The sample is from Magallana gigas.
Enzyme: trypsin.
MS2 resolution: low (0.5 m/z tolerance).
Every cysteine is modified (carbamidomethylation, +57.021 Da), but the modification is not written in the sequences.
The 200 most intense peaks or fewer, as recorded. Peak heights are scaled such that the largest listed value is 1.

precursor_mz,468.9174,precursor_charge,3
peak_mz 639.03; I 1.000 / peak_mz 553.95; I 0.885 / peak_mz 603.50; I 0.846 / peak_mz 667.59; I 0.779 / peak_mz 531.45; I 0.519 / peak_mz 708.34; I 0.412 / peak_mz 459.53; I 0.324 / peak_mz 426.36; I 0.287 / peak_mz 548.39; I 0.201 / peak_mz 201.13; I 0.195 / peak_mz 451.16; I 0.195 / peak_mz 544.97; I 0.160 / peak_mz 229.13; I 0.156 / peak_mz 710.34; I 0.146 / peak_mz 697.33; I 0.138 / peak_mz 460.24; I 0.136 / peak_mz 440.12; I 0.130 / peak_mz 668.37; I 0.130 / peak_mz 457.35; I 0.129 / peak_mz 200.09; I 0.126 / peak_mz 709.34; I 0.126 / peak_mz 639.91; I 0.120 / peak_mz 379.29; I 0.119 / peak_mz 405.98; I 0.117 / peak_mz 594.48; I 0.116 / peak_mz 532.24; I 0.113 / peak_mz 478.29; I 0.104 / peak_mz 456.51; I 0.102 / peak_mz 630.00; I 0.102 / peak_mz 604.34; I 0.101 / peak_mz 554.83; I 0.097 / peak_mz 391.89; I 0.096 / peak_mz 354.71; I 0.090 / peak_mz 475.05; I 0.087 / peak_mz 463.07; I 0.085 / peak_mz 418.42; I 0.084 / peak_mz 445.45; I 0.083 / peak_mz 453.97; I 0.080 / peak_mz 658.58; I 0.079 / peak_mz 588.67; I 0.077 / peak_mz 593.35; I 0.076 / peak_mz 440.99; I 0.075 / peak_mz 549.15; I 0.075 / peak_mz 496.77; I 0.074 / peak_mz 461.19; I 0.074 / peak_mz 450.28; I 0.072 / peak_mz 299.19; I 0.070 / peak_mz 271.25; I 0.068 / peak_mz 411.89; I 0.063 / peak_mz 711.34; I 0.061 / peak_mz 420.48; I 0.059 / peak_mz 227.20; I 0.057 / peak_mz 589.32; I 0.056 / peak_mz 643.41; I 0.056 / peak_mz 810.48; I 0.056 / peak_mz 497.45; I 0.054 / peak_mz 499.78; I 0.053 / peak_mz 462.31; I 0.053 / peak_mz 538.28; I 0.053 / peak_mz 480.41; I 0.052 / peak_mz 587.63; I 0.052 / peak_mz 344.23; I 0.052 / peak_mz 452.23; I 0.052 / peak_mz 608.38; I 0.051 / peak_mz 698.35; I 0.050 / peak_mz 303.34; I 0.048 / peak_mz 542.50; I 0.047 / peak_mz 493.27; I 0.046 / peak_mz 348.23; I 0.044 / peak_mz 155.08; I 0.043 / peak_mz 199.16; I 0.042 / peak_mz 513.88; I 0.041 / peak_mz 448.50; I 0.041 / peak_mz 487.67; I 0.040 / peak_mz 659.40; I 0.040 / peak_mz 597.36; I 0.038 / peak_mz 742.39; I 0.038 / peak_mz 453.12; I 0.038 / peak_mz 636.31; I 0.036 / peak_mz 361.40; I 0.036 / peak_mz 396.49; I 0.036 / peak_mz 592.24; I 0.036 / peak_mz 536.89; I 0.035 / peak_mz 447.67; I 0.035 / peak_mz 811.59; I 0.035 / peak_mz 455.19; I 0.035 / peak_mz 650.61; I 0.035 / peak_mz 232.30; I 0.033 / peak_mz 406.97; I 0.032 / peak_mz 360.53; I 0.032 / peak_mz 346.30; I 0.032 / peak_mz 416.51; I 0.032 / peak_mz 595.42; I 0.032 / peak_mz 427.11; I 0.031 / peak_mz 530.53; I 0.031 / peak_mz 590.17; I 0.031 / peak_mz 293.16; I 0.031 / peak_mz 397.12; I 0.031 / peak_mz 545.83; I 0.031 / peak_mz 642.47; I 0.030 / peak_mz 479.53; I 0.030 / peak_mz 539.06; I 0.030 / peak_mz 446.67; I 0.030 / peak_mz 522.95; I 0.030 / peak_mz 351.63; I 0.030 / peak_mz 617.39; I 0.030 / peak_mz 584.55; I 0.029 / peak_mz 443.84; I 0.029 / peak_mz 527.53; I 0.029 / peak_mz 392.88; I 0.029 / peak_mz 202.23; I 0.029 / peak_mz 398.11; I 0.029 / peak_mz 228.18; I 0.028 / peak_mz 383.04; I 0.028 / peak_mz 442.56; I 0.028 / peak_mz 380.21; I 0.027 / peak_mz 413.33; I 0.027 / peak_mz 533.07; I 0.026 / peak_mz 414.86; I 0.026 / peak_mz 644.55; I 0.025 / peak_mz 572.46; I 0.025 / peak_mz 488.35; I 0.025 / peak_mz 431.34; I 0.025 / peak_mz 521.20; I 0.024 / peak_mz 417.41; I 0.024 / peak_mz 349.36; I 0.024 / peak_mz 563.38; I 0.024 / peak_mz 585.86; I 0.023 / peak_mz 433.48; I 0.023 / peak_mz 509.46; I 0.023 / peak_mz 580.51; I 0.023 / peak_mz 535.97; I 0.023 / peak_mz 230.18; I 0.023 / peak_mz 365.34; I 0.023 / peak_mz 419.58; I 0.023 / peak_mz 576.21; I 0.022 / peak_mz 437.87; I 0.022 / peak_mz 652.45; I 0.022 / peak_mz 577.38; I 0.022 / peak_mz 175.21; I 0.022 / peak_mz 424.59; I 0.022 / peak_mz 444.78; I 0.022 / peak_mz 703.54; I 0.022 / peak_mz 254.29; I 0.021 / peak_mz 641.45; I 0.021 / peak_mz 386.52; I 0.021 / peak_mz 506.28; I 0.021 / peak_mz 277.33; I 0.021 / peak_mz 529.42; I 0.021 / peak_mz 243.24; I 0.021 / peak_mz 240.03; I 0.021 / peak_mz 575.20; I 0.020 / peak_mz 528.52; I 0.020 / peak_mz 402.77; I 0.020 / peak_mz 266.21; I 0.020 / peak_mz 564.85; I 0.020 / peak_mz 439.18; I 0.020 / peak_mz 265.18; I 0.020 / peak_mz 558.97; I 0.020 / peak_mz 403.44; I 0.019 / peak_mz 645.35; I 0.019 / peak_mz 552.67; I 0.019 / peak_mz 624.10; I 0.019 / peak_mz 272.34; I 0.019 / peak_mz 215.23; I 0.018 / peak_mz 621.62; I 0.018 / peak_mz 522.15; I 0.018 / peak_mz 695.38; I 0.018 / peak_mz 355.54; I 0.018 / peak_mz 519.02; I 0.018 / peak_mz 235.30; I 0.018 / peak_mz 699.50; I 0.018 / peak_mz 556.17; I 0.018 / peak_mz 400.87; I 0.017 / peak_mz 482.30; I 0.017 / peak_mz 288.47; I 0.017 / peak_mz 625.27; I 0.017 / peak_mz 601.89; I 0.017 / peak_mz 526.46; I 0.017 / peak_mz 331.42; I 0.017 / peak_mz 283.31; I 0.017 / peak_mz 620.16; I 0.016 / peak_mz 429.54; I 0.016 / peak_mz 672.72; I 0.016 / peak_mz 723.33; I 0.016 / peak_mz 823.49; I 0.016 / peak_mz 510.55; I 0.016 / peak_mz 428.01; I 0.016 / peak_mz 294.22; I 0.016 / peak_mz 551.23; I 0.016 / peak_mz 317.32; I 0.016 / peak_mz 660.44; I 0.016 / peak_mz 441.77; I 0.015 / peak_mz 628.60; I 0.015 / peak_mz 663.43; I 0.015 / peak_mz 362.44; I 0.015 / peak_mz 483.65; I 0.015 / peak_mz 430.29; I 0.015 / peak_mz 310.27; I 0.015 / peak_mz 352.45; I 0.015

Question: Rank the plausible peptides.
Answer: AGAVNLHTYVFGR
Reliability: 99%

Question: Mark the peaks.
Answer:
m/z 200.09: b3
m/z 299.19: b4
m/z 379.29: y3
m/z 380.21: y3 13C
m/z 426.36: y11+++
m/z 440.12: y7++
m/z 445.45: y12+++
m/z 460.24: y4-H2O
m/z 463.07: precursor-H2O+++
m/z 478.29: y4
m/z 544.97: y9-H2O++
m/z 553.95: y9++
m/z 594.48: y10-H2O++
m/z 603.50: y10++
m/z 630.00: y11-H2O++
m/z 639.03: y11++
m/z 667.59: y12++
m/z 742.39: y6

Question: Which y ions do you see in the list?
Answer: y3, y4, y6, y7, y9, y10, y11 and y12.

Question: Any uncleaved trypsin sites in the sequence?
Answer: No site was missed.